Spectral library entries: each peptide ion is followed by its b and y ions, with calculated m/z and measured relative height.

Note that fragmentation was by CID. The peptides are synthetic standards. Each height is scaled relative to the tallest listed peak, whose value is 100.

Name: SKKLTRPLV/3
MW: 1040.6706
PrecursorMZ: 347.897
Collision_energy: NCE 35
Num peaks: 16
118.086 10 y(1)
216.134 7 b(2)
229.160 2 b(4)++
231.170 1 y(2)
293.190 6 y(5)++
328.223 5 y(3)
357.735 6 b(6)++
406.261 3 b(7)++
413.779 11 y(7)++
457.313 2 b(4)
462.803 100 b(8)++
477.827 7 y(8)++
484.324 4 y(4)
585.372 5 y(5)
698.456 1 y(6)
714.462 1 b(6)

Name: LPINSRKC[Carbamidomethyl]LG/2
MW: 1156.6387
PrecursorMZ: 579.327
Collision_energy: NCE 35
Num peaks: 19
211.144 4 b(2)
324.228 2 b(3)
349.154 3 y(3)
417.716 5 y(7)++
438.271 2 b(4)
474.258 12 y(8)++
477.249 5 y(4)
485.269 28 b(8)++
522.785 100 y(9)++
525.303 3 b(5)
541.811 59 b(9)++
633.350 2 y(5)
681.404 3 b(6)
720.382 6 y(6)
809.499 7 b(7)
834.425 15 y(7)
947.509 11 y(8)
969.530 4 b(8)
1044.562 2 y(9)

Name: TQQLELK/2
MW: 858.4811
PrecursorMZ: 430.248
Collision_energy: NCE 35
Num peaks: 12
147.113 7 y(1)
230.114 41 b(2)
260.197 43 y(2)
358.172 7 b(3)
379.724 7 y(6)++
389.239 25 y(3)
471.256 5 b(4)
502.324 18 y(4)
600.299 16 b(5)
630.382 100 y(5)
713.383 6 b(6)
758.441 2 y(6)

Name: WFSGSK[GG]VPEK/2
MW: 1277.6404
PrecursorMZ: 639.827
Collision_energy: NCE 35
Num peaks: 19
276.155 2 y(2)
334.155 20 b(2)
357.711 1 y(5)++
373.208 58 y(3)
404.193 2 b(6)++
421.187 9 b(3)
472.277 13 y(4)
473.254 7 y(8)++
546.788 9 y(9)++
565.241 3 b(5)
566.775 1 b(9)++
714.414 9 y(5)
801.446 7 y(6)
807.378 6 b(6)
858.468 21 y(7)
906.447 45 b(7)
945.500 100 y(8)
1092.568 5 y(9)
1132.542 4 b(9)

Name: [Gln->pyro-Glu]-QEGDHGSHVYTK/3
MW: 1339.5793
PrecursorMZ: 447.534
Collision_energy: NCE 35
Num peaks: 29
147.113 9 y(1)
241.082 38 b(2)
248.160 11 y(2)
255.650 5 y(4)++
298.103 8 b(3)
304.109 1 b(6)++
324.179 25 y(5)++
347.625 1 b(7)++
367.695 93 y(6)++
396.206 100 y(7)++
411.224 54 y(3)
413.130 12 b(4)
416.154 58 b(8)++
464.735 89 y(8)++
465.689 36 b(9)++
510.292 48 y(4)
522.249 53 y(9)++
547.220 35 b(10)++
550.189 43 b(5)
550.760 75 y(10)++
597.744 26 b(11)++
607.211 29 b(6)
615.281 2 y(11)++
647.351 5 y(5)
694.243 5 b(7)
734.383 3 y(6)
791.405 11 y(7)
831.302 19 b(8)
930.370 7 b(9)

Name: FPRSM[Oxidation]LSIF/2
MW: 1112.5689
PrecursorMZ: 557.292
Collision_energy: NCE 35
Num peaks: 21
166.086 9 y(1)
245.128 2 b(2)
279.170 21 y(2)
318.152 1 b(5)++
366.202 3 y(3)
374.694 7 b(6)++
401.230 12 b(3)
418.210 23 b(7)++
435.231 1 y(7)++
474.752 100 b(8)++
479.286 4 y(4)
483.758 8 y(8)++
488.262 7 b(4)
626.322 1 y(5)
635.297 9 b(5)
713.354 3 y(6)
748.381 24 b(6)
835.413 47 b(7)
869.455 3 y(7)
948.497 51 b(8)
966.508 1 y(8)

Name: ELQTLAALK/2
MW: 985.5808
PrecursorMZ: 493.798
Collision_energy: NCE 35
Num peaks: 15
147.113 5 y(1)
243.134 7 b(2)
260.197 15 y(2)
331.234 54 y(3)
371.193 3 b(3)
372.734 31 y(7)++
402.271 100 y(4)
429.276 5 y(8)++
472.240 8 b(4)
515.355 32 y(5)
585.324 3 b(5)
616.403 68 y(6)
727.398 7 b(7)
744.461 27 y(7)
840.483 5 b(8)

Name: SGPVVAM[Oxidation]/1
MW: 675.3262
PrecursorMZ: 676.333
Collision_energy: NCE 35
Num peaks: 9
237.090 3 y(2)
242.114 2 b(3)
336.159 17 y(3)
341.182 15 b(4)
435.227 2 y(4)
440.250 89 b(5)
511.287 100 b(6)
532.280 19 y(5)
589.301 2 y(6)

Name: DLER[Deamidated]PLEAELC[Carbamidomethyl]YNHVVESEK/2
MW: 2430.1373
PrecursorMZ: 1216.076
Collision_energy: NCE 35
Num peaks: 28
358.161 1 b(3)
363.187 3 y(3)
492.230 7 y(4)
591.298 13 y(5)
690.367 7 y(6)
789.367 1 y(13)++
827.426 7 y(7)
853.888 1 y(14)++
925.463 2 b(8)
941.469 11 y(8)
958.957 100 y(16)++
1037.499 18 y(17)++
1054.505 3 b(9)
1102.020 5 y(18)++
1104.532 15 y(9)
1143.023 5 b(19)++
1158.562 11 y(19)++
1167.589 8 b(10)
1264.563 23 y(10)
1327.620 2 b(11)
1377.647 26 y(11)
1506.689 14 y(12)
1577.726 31 y(13)
1604.726 1 b(13)
1706.769 9 y(14)
1840.853 6 b(15)
1916.906 28 y(16)
1939.922 2 b(16)

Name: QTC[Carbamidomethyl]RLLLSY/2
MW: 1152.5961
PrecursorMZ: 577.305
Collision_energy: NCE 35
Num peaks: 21
182.081 27 y(1)
230.114 2 b(2)
269.113 82 y(2)
382.197 28 y(3)
382.737 5 y(6)++
386.710 6 b(6)++
390.144 1 b(3)
443.252 23 b(7)++
462.752 2 y(7)++
486.768 100 b(8)++
495.281 15 y(4)
513.276 3 y(8)++
546.245 11 b(4)
608.365 2 y(5)
659.329 8 b(5)
764.466 3 y(6)
772.413 51 b(6)
885.497 82 b(7)
924.497 9 y(7)
972.530 17 b(8)
1025.545 2 y(8)

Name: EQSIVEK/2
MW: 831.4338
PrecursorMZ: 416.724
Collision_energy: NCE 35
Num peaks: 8
147.113 7 y(1)
258.108 9 b(2)
276.155 31 y(2)
375.224 100 y(3)
488.308 8 y(4)
557.293 3 b(5)
575.340 28 y(5)
686.336 2 b(6)

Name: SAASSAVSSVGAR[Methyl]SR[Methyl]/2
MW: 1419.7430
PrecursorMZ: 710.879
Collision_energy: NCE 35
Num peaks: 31
230.114 24 b(3)
276.167 43 y(2)
317.146 28 b(4)
380.725 22 y(7)++
404.178 35 b(5)
446.283 18 y(3)
473.775 30 y(9)++
475.215 61 b(6)
509.294 39 y(10)++
517.320 17 y(4)
552.810 48 y(11)++
573.299 7 b(13)++
574.342 100 y(5)
596.326 69 y(12)++
616.815 7 b(14)++
631.844 75 y(13)++
661.315 23 b(8)
667.363 42 y(14)++
673.410 46 y(6)
748.347 7 b(9)
760.442 46 y(7)
847.474 90 y(8)
904.437 12 b(11)
946.543 47 y(9)
975.474 8 b(12)
1017.580 19 y(10)
1104.612 12 y(11)
1145.591 49 b(13)
1191.644 6 y(12)
1232.623 75 b(14)
1262.681 4 y(13)

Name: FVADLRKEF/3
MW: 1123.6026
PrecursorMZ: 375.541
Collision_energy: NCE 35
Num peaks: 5
247.144 15 b(2)
346.708 100 y(5)++
433.208 22 b(4)
439.740 61 y(7)++
489.274 12 y(8)++

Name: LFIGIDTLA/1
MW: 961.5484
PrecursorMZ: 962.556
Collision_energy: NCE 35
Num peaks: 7
431.265 3 b(4)
544.349 6 b(5)
589.319 2 y(6)
659.376 7 b(6)
702.403 10 y(7)
760.424 46 b(7)
873.508 100 b(8)